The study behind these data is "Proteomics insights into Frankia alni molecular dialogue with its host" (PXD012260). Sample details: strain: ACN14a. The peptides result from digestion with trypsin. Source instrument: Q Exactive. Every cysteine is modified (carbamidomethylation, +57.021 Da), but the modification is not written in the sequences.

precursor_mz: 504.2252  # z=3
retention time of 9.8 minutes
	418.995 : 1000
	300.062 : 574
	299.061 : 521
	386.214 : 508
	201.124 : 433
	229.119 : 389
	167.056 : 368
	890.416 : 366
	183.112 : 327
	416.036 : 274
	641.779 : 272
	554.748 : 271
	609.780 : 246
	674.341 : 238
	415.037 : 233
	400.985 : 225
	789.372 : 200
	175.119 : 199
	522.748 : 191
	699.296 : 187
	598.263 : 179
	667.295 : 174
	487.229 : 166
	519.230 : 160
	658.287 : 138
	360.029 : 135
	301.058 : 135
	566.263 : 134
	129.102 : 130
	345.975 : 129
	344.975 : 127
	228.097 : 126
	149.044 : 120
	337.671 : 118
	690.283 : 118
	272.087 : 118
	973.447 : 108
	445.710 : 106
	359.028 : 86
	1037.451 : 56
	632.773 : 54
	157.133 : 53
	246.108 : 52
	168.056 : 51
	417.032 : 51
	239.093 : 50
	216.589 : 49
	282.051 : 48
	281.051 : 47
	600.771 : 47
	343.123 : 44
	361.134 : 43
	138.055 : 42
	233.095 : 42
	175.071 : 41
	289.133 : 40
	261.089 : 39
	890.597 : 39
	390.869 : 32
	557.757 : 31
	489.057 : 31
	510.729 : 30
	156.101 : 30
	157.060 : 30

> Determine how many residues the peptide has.
Its length is 13 residues.

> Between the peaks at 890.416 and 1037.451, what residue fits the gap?
The difference is 147.035, which corresponds to methionine (M) with oxidation, residue mass 147.035.

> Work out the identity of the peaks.
175.119 = y1, 386.214 = y3, 674.341 = y5, 337.671 = y5^2, 789.372 = y6, 890.416 = y7, 445.710 = y7^2, 1037.451 = y8, 519.230 = y8^2, 554.748 = y9^2, 598.263 = y10^2, 641.779 = y11^2, 699.296 = y12^2, 229.119 = b2, 973.447 = y8-CH4SO, 487.229 = y8-CH4SO^2, 522.748 = y9-CH4SO^2, 566.263 = y10-CH4SO^2, 609.780 = y11-CH4SO^2, 632.773 = y11-H2O^2, 667.295 = y12-CH4SO^2, 690.283 = y12-H2O^2, 201.124 = a2, 228.097 = int. SSA-H2O, 246.108 = int. SSA, 361.134 = int. DSSA

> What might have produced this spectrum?
LDSSAM[+15.9949]TDCKPNR
Estimated confidence: 99%

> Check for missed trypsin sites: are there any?
None present.

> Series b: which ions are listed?
b2.